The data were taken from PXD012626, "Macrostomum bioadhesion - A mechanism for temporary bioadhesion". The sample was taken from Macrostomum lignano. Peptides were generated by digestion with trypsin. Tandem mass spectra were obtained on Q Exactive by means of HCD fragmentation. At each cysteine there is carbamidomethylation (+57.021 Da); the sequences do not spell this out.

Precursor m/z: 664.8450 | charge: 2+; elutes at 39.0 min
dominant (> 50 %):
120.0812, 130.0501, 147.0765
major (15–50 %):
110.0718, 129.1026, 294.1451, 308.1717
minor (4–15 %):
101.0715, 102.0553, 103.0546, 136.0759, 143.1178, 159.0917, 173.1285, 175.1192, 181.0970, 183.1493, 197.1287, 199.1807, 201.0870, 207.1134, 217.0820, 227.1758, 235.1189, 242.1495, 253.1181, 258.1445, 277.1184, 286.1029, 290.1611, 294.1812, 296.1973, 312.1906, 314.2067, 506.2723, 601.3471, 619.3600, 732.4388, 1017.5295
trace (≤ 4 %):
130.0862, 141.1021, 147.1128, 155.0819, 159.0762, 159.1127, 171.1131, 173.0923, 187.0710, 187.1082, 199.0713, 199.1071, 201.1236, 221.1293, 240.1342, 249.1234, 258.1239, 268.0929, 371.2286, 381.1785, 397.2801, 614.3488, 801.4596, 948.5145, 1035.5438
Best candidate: GIHPTIISESFQ
P(correct): 0.99
Mods: none
Elemental formula: C60H93N15O19
Precursor mass error: -1.3 ppm
Matched intensity: 77%
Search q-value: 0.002
Neutral mass: 1327.675 Da
Order taken from the database: G1-I2, P4-T5, S8-E9
Assigned peaks: 101.0715 immonium Q, 102.0553 immonium E, 110.0718 immonium H, 120.0812 immonium F, 130.0501 y1-NH3+, 143.1178 a2+, 147.0765 y1+, 171.1131 b2+, 173.1285 internal-IS-CO, 181.0970 internal-PT-H2O, 199.0713 internal-SE-H2O, 199.1071 internal-PT, 199.1807 internal-II-CO, 201.1236 internal-IS, 217.0820 internal-SE, 227.1758 internal-II, 235.1189 internal-HP, 277.1184 y2-NH3+, 290.1611 b3-H2O+, 294.1451 y2+, 294.1812 internal-PTI-H2O, 296.1973 internal-IIS-H2O, 308.1717 b3+, 312.1906 internal-PTI, 314.2067 internal-IIS, 381.1785 y3+, 506.2723 b5+, 601.3471 b6-H2O+, 619.3600 b6+, 732.4388 b7+, 801.4596 b8-H2O+, 948.5145 b9+, 1017.5295 b10-H2O+, 1035.5438 b10+